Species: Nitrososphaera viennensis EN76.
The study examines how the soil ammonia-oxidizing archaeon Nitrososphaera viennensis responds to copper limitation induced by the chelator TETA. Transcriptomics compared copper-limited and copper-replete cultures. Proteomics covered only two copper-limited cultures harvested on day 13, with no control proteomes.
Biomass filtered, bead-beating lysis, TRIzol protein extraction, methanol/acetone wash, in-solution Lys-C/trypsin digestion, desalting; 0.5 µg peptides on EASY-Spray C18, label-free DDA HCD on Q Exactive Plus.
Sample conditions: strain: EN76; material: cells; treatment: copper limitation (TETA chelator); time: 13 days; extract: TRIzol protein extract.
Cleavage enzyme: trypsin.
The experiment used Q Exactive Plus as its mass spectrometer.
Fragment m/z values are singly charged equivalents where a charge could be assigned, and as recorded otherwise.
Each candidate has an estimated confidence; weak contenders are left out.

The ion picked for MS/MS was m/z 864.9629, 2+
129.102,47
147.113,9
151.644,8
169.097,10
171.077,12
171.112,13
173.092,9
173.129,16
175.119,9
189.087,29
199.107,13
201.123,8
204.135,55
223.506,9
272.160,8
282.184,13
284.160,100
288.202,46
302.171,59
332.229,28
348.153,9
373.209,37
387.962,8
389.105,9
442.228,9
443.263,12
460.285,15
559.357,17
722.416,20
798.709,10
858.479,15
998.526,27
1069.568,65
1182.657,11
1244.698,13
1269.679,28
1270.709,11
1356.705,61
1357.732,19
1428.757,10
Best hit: STLASSLAEFYVQKGK [99%]
Molecular formula: C78H125N19O25
Monoisotopic mass: 1727.9094 Da
Bond coverage: 13 of 15
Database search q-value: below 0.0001
Source protein: Putative PilT domain protein/Type II secretion system protein E (NVIE_007780, A0A060HP73)
Residues: 275-290
Precursor neutral mass: 1727.911 Da
Peak assignments:
  284.160 b3-H2O
  1069.568 y9
  1356.705 y12
  302.171 b3
  204.135 y2
  129.102 y1-H2O
  373.209 b4
  189.087 b2
  1269.679 y11
  332.229 y3
  998.526 y8
  722.416 y6
  559.357 y5
  173.129 int SL-CO
  460.285 y4
  171.077 b2-H2O
  443.263 y4-NH3
  1182.657 y10
  442.228 b5-H2O
  147.113 y1
  348.153 int AEF
  201.123 int SL
  272.160 int LAS